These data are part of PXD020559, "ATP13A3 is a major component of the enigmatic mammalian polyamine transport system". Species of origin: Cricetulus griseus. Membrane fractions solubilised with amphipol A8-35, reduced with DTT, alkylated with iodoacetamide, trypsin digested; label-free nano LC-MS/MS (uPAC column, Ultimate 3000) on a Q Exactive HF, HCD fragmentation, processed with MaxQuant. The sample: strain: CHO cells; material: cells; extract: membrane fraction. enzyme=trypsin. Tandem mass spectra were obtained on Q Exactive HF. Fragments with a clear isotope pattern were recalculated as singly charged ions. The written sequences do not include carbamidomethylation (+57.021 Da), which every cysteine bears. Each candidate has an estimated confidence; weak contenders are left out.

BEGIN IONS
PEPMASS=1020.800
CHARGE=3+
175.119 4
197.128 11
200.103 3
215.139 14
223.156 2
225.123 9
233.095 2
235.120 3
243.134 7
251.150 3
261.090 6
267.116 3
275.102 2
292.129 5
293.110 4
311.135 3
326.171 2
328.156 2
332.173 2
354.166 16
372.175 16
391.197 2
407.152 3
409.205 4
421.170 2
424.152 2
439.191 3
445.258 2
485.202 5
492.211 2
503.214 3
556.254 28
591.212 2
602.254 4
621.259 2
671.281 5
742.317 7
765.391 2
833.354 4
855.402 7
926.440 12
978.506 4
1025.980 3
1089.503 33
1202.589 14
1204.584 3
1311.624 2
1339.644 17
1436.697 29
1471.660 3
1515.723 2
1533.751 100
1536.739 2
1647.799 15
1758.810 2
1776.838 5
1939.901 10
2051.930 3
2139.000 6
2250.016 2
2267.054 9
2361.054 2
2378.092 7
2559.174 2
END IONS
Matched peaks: 175.119 y1+ +R, 556.254 y4+ +SMY, 671.281 y5+ +D, 742.317 y6+ +A, 855.402 y7+ +L, 926.440 y8+ +A, 1089.503 y9+ +Y, 1202.589 y10+ +I, 1339.644 y11+ +H, 1436.697 y12+ +P, 1533.751 y13+ +P, 1647.799 y14+ +N, 1776.838 y15+ +E, 1939.901 y16+ +Y, 2139.000 y18+ +AQ, 2267.054 y20+ +GA, 243.134 b2+ +EI, 372.175 b3+ +E, 503.214 b4+ +M, 2250.016 y20-NH3+, 2378.092 y21-NH3+, 225.123 b2-H2O+, 354.166 b3-H2O+, 485.202 b4-H2O+, 833.354 b7-H2O+, 215.139 a2+, 200.103 int(AQ), 223.156 int(HI-CO), 233.095 int(EM-CO), 235.120 int(PH), 251.150 int(HI), 261.090 int(EM), 275.102 int(YE-H2O), 292.129 int(YQ), 293.110 int(YE), 332.173 int(PPH), 421.170 int(QYE), 424.152 int(EMY), 445.258 int(PPHI), 492.211 int(AQYE)
Ranking:
* EIEMYQGAAQYENPPHIYALADSMYR (confidence 0.99)
Mods: none
Formula: C136H198N34O43S2
Monoisotopic mass: 3059.3793 Da
Share of listed intensity explained: 86%
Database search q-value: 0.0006
Measured neutral mass: 3059.378 Da